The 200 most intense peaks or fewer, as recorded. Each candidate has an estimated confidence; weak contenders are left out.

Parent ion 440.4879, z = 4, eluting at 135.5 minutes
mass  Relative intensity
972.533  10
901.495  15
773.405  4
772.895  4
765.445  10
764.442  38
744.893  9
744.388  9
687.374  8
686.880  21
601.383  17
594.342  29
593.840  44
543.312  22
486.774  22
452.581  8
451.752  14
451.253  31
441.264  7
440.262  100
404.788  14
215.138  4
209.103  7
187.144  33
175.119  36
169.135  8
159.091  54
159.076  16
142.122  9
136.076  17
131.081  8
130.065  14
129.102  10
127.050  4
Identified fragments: 175.119 is y1 +R, 601.383 is y5, 764.442 is y6 +Y, 901.495 is y7 +H, 451.253 is y7++, 972.533 is y8 +A, 486.774 is y8++, 543.312 is y9++ +L, 593.840 is y10++ +T, 686.880 is y11++ +W, 744.388 is y12++ +D, 772.895 is y13++ +G, 215.138 is b2 +IT, 187.144 is a2, 131.081 is int(TG-CO), 159.076 is int(TG), 209.103 is int(AH), 136.076 is imm. Y, 159.091 is imm. W, 451.752 is y7++ isotope, 594.342 is y10++ isotope, 744.893 is y12++ isotope, 765.445 is y6 isotope
ID: ITGDWTLAHYANLKR, probability 99%
Mods: none | Elemental formula: C80H123N23O22 | Monoisotopic mass: 1757.9213 Da | Precursor mass error: +0.7 ppm | Bond coverage: 10 of 14 | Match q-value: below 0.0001 | Protein match: ABC transporter, permease protein (PP_0142, Q88RI7) | Protein positions: 22-36 | Protein's organism: Pseudomonas putida | Measured neutral mass: 1757.922 Da

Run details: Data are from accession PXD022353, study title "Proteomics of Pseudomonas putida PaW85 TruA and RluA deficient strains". The sample originates from Pseudomonas putida KT2440. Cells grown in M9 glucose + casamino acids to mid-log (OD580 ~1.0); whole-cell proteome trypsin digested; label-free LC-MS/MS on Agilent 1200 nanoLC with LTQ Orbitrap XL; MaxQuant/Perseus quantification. Experimental condition: strain: PaW85 (KT2440 isogenic); material: whole cells; genotype: wild type; medium: M9 glucose + casamino acids; time: mid-log phase. Protein cleavage by trypsin. Source instrument: LTQ Orbitrap XL.